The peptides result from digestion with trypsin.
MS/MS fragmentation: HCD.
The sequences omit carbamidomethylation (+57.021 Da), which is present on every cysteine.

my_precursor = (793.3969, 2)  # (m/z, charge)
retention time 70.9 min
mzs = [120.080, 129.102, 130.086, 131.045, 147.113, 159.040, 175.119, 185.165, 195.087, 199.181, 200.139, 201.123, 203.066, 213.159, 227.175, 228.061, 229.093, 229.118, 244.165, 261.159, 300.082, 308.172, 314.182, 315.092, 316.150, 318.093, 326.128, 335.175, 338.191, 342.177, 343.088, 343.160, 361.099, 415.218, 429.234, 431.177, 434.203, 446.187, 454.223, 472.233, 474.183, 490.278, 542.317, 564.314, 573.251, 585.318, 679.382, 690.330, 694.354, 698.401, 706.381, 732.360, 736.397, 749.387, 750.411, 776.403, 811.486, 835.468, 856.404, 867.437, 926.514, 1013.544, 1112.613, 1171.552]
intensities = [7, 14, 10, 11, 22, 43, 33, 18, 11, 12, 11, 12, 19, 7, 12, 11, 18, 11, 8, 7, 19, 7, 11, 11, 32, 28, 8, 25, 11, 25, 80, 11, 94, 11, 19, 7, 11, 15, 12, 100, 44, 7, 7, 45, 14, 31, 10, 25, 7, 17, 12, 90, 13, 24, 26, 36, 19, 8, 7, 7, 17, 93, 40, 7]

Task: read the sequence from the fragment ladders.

The precursor, m/z 793.3969 with charge state 2+, has neutral mass 1584.779 Da.

y ions: C-terminus first, starting mass water plus a proton (19.018):
y1 147.113: +128.095 = K
y3 335.175: +188.062 = a gap that fits G + M, or S + T (order open)
y4 472.233: +137.058 = H
y5 585.318: +113.085 = L/I
y6 698.401: +113.083 = L/I
y7 811.486: +113.085 = L/I
y8 926.514: +115.028 = D
y9 1013.544: +87.030 = S
y10 1112.613: +99.069 = V
Taking the last y ion from MH+ leaves 473.17 = a gap of unknown composition

b series from the N-terminal end, starting value H+ (1.007):
b1 159.040: +158.033 = D with the terminal +43.01
b3 361.099: +202.059 = a gap that fits A + M, or D + S (order open)
b4 474.183: +113.084 = L/I
b5 573.251: +99.068 = V

What the steps support is [Carbamyl]-D[gap 202.059]LVSDLLLH[gap 188.062]K; they leave the rest open. Leu and Ile weigh the same, so both are written L.

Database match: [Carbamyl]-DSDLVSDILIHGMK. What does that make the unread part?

202.059 Da is SD, whose residues add up to 202.059.
188.062 Da is GM, whose residues add up to 188.062.
Peptide mass: 1584.782 Da (calculated).

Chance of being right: 99%
Identified fragments:
* 129.102 = y1-H2O
* 130.086 = y1-NH3
* 131.045 = a1
* 147.113 = y1
* 159.040 = b1
* 185.165 = int LV-CO
* 195.087 = int HG
* 199.181 = int IL-CO
* 201.123 = int DL-CO
* 203.066 = int SD
* 213.159 = int LV
* 227.175 = int IL
* 228.061 = b2-H2O
* 229.118 = int DL
* 308.172 = int IHG
* 316.150 = int SDL
* 326.128 = int HGM
* 335.175 = y3
* 343.088 = b3-H2O
* 361.099 = b3
* 415.218 = int SDLV
* 429.234 = int SDIL
* 446.187 = a4
* 454.223 = y4-H2O
* 472.233 = y4
* 474.183 = b4
* 573.251 = b5
* 585.318 = y5
* 698.401 = y6
* 811.486 = y7
* 926.514 = y8
* 1013.544 = y9
* 1112.613 = y10